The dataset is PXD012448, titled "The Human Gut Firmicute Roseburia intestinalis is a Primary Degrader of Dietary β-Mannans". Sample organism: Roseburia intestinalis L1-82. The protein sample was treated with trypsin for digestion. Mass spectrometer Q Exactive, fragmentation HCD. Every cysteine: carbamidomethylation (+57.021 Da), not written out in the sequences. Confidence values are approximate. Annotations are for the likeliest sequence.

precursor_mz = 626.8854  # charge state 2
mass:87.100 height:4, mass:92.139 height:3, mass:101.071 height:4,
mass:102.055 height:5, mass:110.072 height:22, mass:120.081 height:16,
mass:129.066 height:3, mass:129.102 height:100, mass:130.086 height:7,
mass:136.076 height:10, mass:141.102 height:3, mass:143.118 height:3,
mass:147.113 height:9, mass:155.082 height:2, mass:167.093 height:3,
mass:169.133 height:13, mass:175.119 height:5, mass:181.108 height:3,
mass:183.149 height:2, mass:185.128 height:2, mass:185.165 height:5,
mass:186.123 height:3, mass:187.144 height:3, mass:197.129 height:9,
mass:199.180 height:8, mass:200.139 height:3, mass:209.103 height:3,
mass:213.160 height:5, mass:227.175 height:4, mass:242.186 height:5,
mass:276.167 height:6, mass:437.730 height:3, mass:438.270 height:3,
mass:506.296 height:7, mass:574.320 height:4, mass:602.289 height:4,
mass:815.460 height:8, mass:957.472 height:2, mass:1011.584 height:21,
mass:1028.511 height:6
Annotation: 147.11 is y1 +K | 574.32 is y5 | 815.46 is y7 +LQ | 1011.58 is y9 +PV | 506.30 is y9 2+ | 242.19 is b2 +LK | 129.10 is y1-H2O | 130.09 is y1-NH3 | 101.07 is immonium Q | 102.06 is immonium E
Sequences that fit:
* LKPVLQIQGEK | 90%
Molecular formula: C57H101N15O16
Intensity explained: 52%
Backbone bonds with an ion: 4 of 10
Protein match: DegV domain-containing protein (RIL182_01630, C7G7Z9)
Residues: 184-194
Measured neutral mass: 1251.756 Da